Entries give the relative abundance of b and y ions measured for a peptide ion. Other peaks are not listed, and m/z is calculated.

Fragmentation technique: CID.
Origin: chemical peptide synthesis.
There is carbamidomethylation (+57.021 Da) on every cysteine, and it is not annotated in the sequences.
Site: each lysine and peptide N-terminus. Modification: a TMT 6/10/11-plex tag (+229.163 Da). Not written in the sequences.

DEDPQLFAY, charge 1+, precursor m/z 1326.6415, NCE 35
1145.568 629 "b8"
1074.531 599 "b7"
927.462 380 "b6"
814.378 180 "b5"
738.382 80 "y6"
686.319 10 "b4"
589.267 999 "b3"
474.240 60 "b2"

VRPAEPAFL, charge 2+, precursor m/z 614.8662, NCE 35
1097.630 40 "b8"
950.562 290 "b7"
900.494 30 "y8"
782.472 270 "b5"
744.393 30 "y7"
653.430 40 "b4"
549.319 999 "b8^2"
485.340 50 "b2"
475.785 470 "b7^2"
447.260 120 "y4"
440.266 130 "b6^2"
391.740 340 "b5^2"
329.239 20 "b1"
327.218 30 "b4^2"
279.170 120 "y2"

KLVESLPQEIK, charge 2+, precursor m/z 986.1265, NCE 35
1595.977 190 "b10"
1482.893 250 "b9"
1384.825 190 "y10"
1353.851 70 "b8"
1271.741 140 "y9"
1225.792 20 "b7"
1172.672 200 "y8"
1128.739 559 "b6"
1043.630 290 "y7"
1015.655 290 "b5"
956.598 130 "y6"
928.623 380 "b4"
843.514 999 "y5"
799.581 240 "b3"
798.492 70 "b10^2"
746.461 20 "y4"
741.950 160 "b9^2"
700.512 200 "b2"
677.429 40 "b8^2"
618.402 70 "y3"
613.400 40 "b7^2"
587.428 330 "b1"
586.840 20 "y8^2"
564.873 40 "b6^2"
508.331 20 "b5^2"
489.360 210 "y2"
376.276 240 "y1"

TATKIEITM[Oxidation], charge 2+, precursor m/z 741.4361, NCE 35
1316.819 20 "b8"
1215.771 110 "b7"
1151.654 60 "y8"
1102.687 100 "b6"
1080.617 50 "y7"
979.570 30 "y6"
973.645 80 "b5"
860.561 60 "b4"
658.913 999 "b8^2"
622.312 10 "y5"
608.389 909 "b7^2"
551.847 999 "b6^2"
503.303 30 "b3"
487.326 140 "b5^2"
430.784 110 "b4^2"
402.255 40 "b2"
380.185 10 "y3"
331.218 70 "b1"
267.101 40 "y2"

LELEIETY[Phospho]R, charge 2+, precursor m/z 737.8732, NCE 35
1300.628 190 "b8"
1132.492 450 "y8"
1057.598 120 "b7"
1003.450 420 "y7"
956.550 639 "b6"
890.366 70 "y6"
827.508 350 "b5"
761.323 460 "y5"
714.424 999 "b4"
648.239 120 "y4"
585.381 220 "b3"
566.750 40 "y8^2"
519.196 400 "y3"
502.228 110 "y7^2"
472.297 460 "b2"
445.686 30 "y6^2"
418.149 70 "y2"
381.165 10 "y5^2"
343.254 529 "b1"

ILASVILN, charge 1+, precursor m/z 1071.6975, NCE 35
939.644 999 "b7"
826.560 849 "b6"
729.451 40 "y7"
713.476 500 "b5"
614.407 150 "b4"
527.375 110 "b3"
458.297 20 "y4"
456.338 130 "b2"
343.254 50 "b1"

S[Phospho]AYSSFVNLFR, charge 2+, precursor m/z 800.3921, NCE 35
1425.665 240 "b10"
1278.597 140 "b9"
1203.616 999 "y10"
1165.513 110 "b8"
1132.579 500 "y9"
1051.470 260 "b7"
969.515 769 "y8"
952.401 120 "b6"
882.483 529 "y7"
805.333 30 "b5"
795.451 30 "y6"
718.301 210 "b4"
648.383 280 "y5"
631.269 599 "b3"
602.311 240 "y10^2"
566.793 50 "y9^2"
549.314 340 "y4"
485.261 60 "y8^2"
468.206 80 "b2"
441.745 10 "y7^2"
435.271 120 "y3"
398.229 80 "y6^2"
397.169 380 "b1"
322.187 110 "y2"

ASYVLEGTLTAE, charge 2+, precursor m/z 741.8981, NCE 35
1264.699 143 "b10"
1163.651 999 "b9"
1050.567 428 "b8"
892.498 571 "b6"
833.425 285 "y8"
763.455 428 "b5"
720.341 428 "y7"
650.371 428 "b4"
591.298 285 "y6"
433.229 143 "y4"
320.145 285 "y3"

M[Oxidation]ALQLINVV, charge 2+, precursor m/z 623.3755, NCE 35
1029.596 285 "b7"
915.553 999 "b6"
802.469 285 "b5"
689.385 143 "b4"
557.366 285 "y5"
331.198 285 "y3"